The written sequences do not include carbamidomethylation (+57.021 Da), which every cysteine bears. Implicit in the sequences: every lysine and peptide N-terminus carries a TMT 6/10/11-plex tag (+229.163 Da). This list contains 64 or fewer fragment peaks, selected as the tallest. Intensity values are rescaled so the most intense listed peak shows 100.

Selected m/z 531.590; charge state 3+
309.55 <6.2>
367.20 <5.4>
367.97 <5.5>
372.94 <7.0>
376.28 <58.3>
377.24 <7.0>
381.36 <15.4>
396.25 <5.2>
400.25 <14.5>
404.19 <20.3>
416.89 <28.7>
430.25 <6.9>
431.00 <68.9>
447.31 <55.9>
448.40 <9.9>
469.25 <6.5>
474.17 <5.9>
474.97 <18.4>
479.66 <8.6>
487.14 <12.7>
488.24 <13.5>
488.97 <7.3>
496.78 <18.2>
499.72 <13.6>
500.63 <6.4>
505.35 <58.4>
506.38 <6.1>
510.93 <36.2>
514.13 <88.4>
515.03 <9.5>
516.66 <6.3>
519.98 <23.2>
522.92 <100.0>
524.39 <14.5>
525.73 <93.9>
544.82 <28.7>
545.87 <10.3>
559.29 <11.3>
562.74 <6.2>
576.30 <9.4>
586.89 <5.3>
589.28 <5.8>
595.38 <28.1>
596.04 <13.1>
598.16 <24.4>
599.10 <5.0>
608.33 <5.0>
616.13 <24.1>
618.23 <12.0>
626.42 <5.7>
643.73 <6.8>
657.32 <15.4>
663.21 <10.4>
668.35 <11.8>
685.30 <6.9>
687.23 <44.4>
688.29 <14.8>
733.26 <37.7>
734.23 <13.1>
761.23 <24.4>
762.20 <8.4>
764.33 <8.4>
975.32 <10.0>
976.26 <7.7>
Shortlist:
  MNNGDVDLTNDR | 99%
Modified residues: only the fixed ones; Formula: C60[13C]4H106N19[15N]O25S; Intensity explained: 43%; Bond coverage: 7 of 11; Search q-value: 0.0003; Protein: Contactin-1 (Cntn1, P12960); Organism: Mus musculus; Neutral mass: 1591.748 Da
Assigned peaks:
309.55 <6.2> "y5²⁺"
367.20 <5.4> "y6²⁺"
367.97 <5.5> "?"
372.94 <7.0> "?"
376.28 <58.3> "?"
377.24 <7.0> "?"
381.36 <15.4> "?"
396.25 <5.2> "?"
400.25 <14.5> "?"
404.19 <20.3> "y3"
416.89 <28.7> "y7²⁺"
430.25 <6.9> "?"
431.00 <68.9> "b6²⁺"
447.31 <55.9> "a2"
448.40 <9.9> "?"
469.25 <6.5> "?"
474.17 <5.9> "y8²⁺"
474.97 <18.4> "?"
479.66 <8.6> "?"
487.14 <12.7> "y4-H2O"
488.24 <13.5> "b7²⁺ or y4-NH3"
488.97 <7.3> "?"
496.78 <18.2> "?"
499.72 <13.6> "?"
500.63 <6.4> "?"
505.35 <58.4> "y4"
506.38 <6.1> "y4 iso1"
510.93 <36.2> "?"
514.13 <88.4> "?"
515.03 <9.5> "?"
516.66 <6.3> "?"
519.98 <23.2> "?"
522.92 <100.0> "?"
524.39 <14.5> "?"
525.73 <93.9> "precursor-H2O³⁺"
544.82 <28.7> "b8²⁺"
545.87 <10.3> "?"
559.29 <11.3> "?"
562.74 <6.2> "?"
576.30 <9.4> "?"
586.89 <5.3> "?"
589.28 <5.8> "b3"
595.38 <28.1> "b9²⁺"
596.04 <13.1> "?"
598.16 <24.4> "?"
599.10 <5.0> "?"
608.33 <5.0> "?"
616.13 <24.1> "?"
618.23 <12.0> "y5"
626.42 <5.7> "?"
643.73 <6.8> "?"
657.32 <15.4> "?"
663.21 <10.4> "?"
668.35 <11.8> "?"
685.30 <6.9> "?"
687.23 <44.4> "?"
688.29 <14.8> "?"
733.26 <37.7> "y6"
734.23 <13.1> "y6 iso1"
761.23 <24.4> "b5"
762.20 <8.4> "b5 iso1"
764.33 <8.4> "?"
975.32 <10.0> "b7"
976.26 <7.7> "b7 iso1"

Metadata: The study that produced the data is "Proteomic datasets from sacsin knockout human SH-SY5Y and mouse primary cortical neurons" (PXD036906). Taxonomy: Mus musculus. Cleavage enzyme: trypsin. Fragmentation by CID. Fragment masses are of low resolution, good to about 0.5 m/z.